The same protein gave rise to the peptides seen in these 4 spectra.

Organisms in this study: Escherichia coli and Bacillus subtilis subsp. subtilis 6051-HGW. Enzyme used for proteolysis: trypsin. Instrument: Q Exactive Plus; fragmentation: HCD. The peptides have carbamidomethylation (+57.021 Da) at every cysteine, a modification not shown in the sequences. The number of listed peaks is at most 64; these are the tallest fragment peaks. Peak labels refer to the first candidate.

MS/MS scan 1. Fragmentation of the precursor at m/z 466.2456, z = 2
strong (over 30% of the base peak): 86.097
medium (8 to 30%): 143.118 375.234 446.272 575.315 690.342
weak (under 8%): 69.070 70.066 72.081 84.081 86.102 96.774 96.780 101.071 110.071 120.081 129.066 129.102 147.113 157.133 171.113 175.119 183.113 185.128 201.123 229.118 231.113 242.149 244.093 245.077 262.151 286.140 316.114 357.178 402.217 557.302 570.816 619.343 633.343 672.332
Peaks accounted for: 175.119 is y1; 262.151 is y2; 375.234 is y3; 446.272 is y4; 575.315 is y5; 690.342 is y6; 402.217 is y7^2; 129.066 is b2; 242.149 is b3; 357.178 is b4; 557.302 is y5-H2O; 672.332 is y6-H2O; 101.071 is a2; 143.118 is int GI-CO; 157.133 is int AI-CO; 171.113 is int GI; 183.113 is int IS-H2O; 185.128 is int AI; 201.123 is int IS; 229.118 is int ID; 245.077 is int DE; 286.140 is int GID; 316.114 is int DEA; 86.097 is L/I immonium
Putative IDs:
- AGIDEAISR: 99%

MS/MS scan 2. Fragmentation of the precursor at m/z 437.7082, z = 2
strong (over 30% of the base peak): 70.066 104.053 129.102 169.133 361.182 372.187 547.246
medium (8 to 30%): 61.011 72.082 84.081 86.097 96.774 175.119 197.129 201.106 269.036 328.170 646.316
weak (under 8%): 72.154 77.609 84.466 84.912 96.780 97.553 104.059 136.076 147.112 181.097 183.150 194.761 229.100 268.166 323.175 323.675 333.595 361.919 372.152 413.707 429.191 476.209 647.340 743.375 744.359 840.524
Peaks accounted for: 175.119 is y1; 361.182 is y3; 476.209 is y4; 547.246 is y5; 646.316 is y6; 743.375 is y7; 372.187 is y7^2; 229.100 is b2; 328.170 is b3; 201.106 is a2; 429.191 is p-NH3^2; 169.133 is int PV-CO; 197.129 is int PV; 268.166 is int PVA; 70.066 is P immonium; 72.082 is V immonium; 104.053 is M immonium
Putative IDs:
- MPVADGER: 99%

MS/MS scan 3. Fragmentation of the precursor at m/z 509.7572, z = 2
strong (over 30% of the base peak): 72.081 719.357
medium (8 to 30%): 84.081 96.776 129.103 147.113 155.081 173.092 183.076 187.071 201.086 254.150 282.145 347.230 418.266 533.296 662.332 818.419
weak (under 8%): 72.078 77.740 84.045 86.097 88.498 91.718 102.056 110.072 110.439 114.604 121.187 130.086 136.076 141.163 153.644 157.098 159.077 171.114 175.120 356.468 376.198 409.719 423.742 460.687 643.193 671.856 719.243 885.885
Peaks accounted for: 147.113 is y1; 347.230 is y3; 418.266 is y4; 533.296 is y5; 662.332 is y6; 719.357 is y7; 818.419 is y8; 409.719 is y8^2; 201.086 is b2; 129.103 is y1-H2O; 130.086 is y1-NH3; 183.076 is b2-H2O; 282.145 is b3-H2O; 102.056 is a1; 173.092 is a2; 157.098 is int VG; 159.077 is int AS; 171.114 is int AV; 187.071 is int GE; 72.081 is V immonium; 84.045 is E-H2O immonium; 84.081 is K-NH3 immonium; 86.097 is L/I immonium
Putative IDs:
- EAVGEDASLK: 99%

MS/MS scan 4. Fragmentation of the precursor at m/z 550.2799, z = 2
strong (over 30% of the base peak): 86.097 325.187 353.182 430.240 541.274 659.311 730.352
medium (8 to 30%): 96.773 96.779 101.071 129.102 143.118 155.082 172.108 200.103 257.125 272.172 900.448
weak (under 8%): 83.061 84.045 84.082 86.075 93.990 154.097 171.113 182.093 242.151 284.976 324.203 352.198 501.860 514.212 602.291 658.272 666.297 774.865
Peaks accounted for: 430.240 is y4; 602.291 is y6; 659.311 is y7; 730.352 is y8; 900.448 is y10; 200.103 is b2; 257.125 is b3; 182.093 is b2-H2O; 352.198 is b4-H2O; 353.182 is b4-NH3; 101.071 is a1; 172.108 is a2; 541.274 is p-H2O^2; 143.118 is int GL-CO; 171.113 is int GL; 242.151 is int AGL; 84.045 is Q-NH3 immonium; 86.097 is L/I immonium
Putative IDs:
- QAGLAGGDSPAR: 99%

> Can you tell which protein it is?
Multifunctional conjugation protein TraI (traI, P14565, Escherichia coli).